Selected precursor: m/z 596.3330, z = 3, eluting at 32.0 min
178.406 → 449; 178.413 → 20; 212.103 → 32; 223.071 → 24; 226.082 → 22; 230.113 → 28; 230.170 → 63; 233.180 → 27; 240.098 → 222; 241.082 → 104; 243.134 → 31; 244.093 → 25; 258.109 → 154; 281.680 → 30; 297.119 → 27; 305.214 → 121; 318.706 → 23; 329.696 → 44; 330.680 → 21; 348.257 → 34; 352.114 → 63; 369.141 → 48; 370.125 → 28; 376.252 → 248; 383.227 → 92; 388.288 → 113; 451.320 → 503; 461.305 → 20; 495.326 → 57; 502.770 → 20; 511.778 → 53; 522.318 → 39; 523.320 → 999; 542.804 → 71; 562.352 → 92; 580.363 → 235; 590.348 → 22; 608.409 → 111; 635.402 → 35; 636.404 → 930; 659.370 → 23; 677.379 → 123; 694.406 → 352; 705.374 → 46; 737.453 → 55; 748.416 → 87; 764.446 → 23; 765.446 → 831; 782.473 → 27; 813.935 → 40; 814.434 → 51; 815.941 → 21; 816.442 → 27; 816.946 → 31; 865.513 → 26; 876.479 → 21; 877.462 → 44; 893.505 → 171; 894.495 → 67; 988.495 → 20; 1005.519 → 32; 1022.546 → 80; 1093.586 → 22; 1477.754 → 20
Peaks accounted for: [(451.32, "y1 +K(+304.21)"), (580.36, "y2 +E"), (694.41, "y3 +N"), (383.23, "y4++ +A"), (894.50, "y5 +E"), (511.78, "y6++ +Q"), (376.25, "b1 +(+304.21)-A"), (523.32, "b2 +F"), (636.40, "b3 +I"), (765.45, "b4 +E"), (893.51, "b5 +Q"), (1022.55, "b6 +E"), (1093.59, "b7 +A"), (562.35, "y2-H2O"), (281.68, "y2-H2O++"), (677.38, "y3-NH3"), (748.42, "y4-NH3"), (877.46, "y5-NH3"), (502.77, "y6-H2O++"), (876.48, "b5-NH3"), (1005.52, "b6-NH3"), (348.26, "a1"), (495.33, "a2"), (608.41, "a3"), (737.45, "a4"), (865.51, "a5"), (226.08, "internal-NE-H2O"), (230.11, "internal-EQ-CO"), (240.10, "internal-EQ-H2O"), (243.13, "internal-IE"), (244.09, "internal-NE"), (258.11, "internal-EQ"), (305.21, "intact tag")]
Top candidate: (+304.21)-AFIEQEANEK(+304.21)
Reliability: very strong
Mods: a TMTpro tag on the N-terminus and a TMTpro tag on K10; Chemical formula: C67[13C]14H129N15[15N]4O25; Mass error: +0.8 ppm; Bonds covered: 9 of 9; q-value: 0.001; Termini: one end was not made by the enzyme

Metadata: Biological source: Homo sapiens. The proteins had been digested by trypsin. MS2 spectra: HCD, acquired on Orbitrap Fusion Lumos.